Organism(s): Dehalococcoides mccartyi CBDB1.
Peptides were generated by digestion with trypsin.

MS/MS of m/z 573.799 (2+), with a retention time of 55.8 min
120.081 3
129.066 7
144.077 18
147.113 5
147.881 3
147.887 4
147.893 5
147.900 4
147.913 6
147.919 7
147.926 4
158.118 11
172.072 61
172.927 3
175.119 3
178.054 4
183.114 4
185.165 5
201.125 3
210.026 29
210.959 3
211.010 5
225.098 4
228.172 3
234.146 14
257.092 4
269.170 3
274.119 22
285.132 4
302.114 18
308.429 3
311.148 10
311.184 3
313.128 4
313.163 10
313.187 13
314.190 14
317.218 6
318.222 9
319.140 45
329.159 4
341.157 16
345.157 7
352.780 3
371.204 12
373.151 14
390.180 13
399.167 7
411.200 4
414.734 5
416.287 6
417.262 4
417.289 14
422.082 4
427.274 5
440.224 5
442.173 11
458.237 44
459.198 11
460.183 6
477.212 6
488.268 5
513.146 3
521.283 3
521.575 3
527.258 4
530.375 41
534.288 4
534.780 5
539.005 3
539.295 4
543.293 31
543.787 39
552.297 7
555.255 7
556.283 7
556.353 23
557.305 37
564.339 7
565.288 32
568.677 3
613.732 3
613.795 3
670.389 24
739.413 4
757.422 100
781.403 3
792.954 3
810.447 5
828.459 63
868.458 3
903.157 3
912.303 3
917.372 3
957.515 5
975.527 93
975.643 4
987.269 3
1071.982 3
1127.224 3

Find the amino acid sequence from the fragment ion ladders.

A precursor at m/z 573.799 with charge 2+ means a neutral mass of 1145.583 Da.

Series: y; read from: C-terminus; start: water plus a proton (19.018):
y1 147.113: +128.095 = K
y2 234.146: +87.033 = S
y3 371.204: +137.058 = H
y4 458.237: +87.033 = S
y5 557.305: +99.068 = V
y6 670.389: +113.084 = L/I
y7 757.422: +87.033 = S
y8 828.459: +71.037 = A
y9 975.527: +147.068 = F
Whole peptide (MH+) minus the last y ion: 171.06 = a gap that could be G + N

Take a proton (1.007) as the start and read the b series from the N-terminus:
b 172.072: +171.065 = a gap that could be G + N
b 319.140: +147.068 = F
b 390.180: +71.040 = A
b 477.212: +87.032 = S

Putting the steps together: {171.065}FASLVSHSK. This is not a full sequence. Mass does not tell L from I, so L stands for either.

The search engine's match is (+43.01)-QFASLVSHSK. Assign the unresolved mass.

- (+43.01)-Q: calculated 171.064, observed 171.065
The peptide's calculated mass is 1145.583 Da.

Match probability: 0.90
Peak annotations: 120.081 F immonium, 144.077 a1, 147.113 y1, 172.072 b1, 183.114 int(SL-H2O), 201.125 int(SL), 225.098 int(SH), 234.146 y2, 302.114 b2-NH3, 319.140 b2, 371.204 y3, 373.151 b3-NH3, 390.180 b3, 411.200 int(VSHS), 414.734 y8++, 440.224 y4-H2O, 458.237 y4, 459.198 b4-H2O, 460.183 b4-NH3, 477.212 b4, 488.268 y9++, 539.295 y5-H2O, 557.305 y5, 565.288 prec-NH3++, 670.389 y6, 739.413 y7-H2O, 757.422 y7, 810.447 y8-H2O, 828.459 y8, 957.515 y9-H2O, 975.527 y9